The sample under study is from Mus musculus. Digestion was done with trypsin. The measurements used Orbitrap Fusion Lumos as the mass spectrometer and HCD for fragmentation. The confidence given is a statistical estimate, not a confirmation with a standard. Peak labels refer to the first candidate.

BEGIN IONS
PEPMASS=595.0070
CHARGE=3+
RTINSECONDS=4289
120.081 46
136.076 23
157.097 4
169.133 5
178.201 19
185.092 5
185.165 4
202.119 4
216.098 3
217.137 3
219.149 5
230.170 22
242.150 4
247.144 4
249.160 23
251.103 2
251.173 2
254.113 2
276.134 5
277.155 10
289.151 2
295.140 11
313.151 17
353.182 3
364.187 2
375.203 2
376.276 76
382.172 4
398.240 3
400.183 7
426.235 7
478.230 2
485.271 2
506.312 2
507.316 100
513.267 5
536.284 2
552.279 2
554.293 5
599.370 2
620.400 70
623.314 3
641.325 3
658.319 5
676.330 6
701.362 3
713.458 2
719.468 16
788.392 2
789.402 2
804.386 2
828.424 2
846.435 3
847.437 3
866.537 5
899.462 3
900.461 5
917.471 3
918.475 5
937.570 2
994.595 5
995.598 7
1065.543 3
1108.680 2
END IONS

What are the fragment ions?
- y1, 376.276
- y2, 507.316
- y3, 620.400
- y4, 719.468
- y5, 866.537
- y6, 937.570
- y7, 994.595
- b2, 277.155
- b3, 364.187
- b6, 676.330
- b8, 846.435
- b9, 917.471
- b6-H2O, 658.319
- b8-H2O, 828.424
- b9-H2O, 899.462
- a2, 249.160
- int. SP-CO, 157.097
- int. SP, 185.092
- int. SQ, 216.098
- int. FV-CO, 219.149
- int. QI, 242.150
- int. FV, 247.144
- int. YS, 251.103
- int. GAF, 276.134
- int. PSQ-H2O, 295.140
- int. PSQ, 313.151
- int. GAFV, 375.203
- int. SPSQ, 400.183
- int. PSQI, 426.235
- int. PSQIGA, 554.293
- immonium F, 120.081
- immonium Y, 136.076
- intact tag, 230.170
- y7 13C, 995.598

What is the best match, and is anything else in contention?
LYSPSQIGAFVLMK[+229.1629]
Est. probability: 0.99

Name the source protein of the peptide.
Stress-70 protein, mitochondrial (Hspa9, P38647), residues 160 to 173.